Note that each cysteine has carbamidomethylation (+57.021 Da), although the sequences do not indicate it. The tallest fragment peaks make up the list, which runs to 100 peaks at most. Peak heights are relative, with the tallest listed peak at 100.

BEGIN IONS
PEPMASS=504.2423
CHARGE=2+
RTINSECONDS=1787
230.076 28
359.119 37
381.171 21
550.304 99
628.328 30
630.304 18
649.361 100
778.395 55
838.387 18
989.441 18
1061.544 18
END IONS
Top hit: NDEVEFVR, probability 90%
Modifications: none
Molecular formula: C43H66N12O16
Calculated monoisotopic mass: 1006.4720 Da
Precursor mass error: -1.9 ppm
Matched intensity: 72%
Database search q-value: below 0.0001
Protein match: Uricase (Uox, P25688)
Residues: 11-18
Observed mass: 1006.470 Da
Ion assignments:
649.361: y5
550.304: y4
778.395: y6
359.119: b3
230.076: b2

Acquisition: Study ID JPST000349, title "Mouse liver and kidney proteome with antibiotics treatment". Organism of origin: Mus musculus. Liver and kidney membrane fractions (crude and plasma membrane), digested and analysed on a TripleTOF 5600 in information-dependent acquisition mode. Sample details: material: liver. Digestion enzyme: trypsin. Which instrument? TripleTOF 5600.